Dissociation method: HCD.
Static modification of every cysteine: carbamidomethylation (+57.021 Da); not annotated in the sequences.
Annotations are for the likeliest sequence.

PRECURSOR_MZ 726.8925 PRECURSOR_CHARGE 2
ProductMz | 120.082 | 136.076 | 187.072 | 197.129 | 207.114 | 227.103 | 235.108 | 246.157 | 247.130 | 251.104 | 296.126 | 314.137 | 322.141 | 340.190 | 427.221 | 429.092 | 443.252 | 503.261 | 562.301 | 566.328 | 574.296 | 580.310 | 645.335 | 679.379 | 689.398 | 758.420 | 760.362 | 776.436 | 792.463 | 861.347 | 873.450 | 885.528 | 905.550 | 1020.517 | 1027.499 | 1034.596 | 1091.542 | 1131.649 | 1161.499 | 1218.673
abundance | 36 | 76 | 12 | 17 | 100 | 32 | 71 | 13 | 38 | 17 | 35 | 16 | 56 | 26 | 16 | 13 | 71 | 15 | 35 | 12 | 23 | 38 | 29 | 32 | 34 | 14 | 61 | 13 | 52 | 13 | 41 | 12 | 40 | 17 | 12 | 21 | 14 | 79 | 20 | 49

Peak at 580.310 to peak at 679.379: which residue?
The gap amounts to 99.069; the matching residue is valine (V) at residue mass 99.068.

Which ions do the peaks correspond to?
247.130 (y2) | 443.252 (y4) | 580.310 (y5) | 679.379 (y6) | 340.190 (y6++) | 792.463 (y7) | 905.550 (y8) | 1034.596 (y9) | 1131.649 (y10) | 566.328 (y10++) | 1218.673 (y11) | 235.108 (b2) | 322.141 (b3) | 562.301 (y5-H2O) | 207.114 (a2) | 197.129 (internal-PV) | 227.103 (internal-PE) | 251.104 (internal-YS) | 296.126 (internal-SPE-H2O) | 314.137 (internal-SPE) | 427.221 (internal-SPEL) | 689.398 (internal-PELIVH) | 136.076 (imm Y)

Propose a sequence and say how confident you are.
#1 AYSPELIVHPVLD | confident, 99%

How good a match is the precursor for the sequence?
Calculated m/z: 726.8903; error: +3.0 ppm.

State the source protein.
ATP-dependent (S)-NAD(P)H-hydrate dehydratase (NAXD, Q8IW45), residues 118 to 130.

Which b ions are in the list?
b2 and b3.

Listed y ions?
y2, y4, y5, y6, y7, y8, y9, y10 and y11.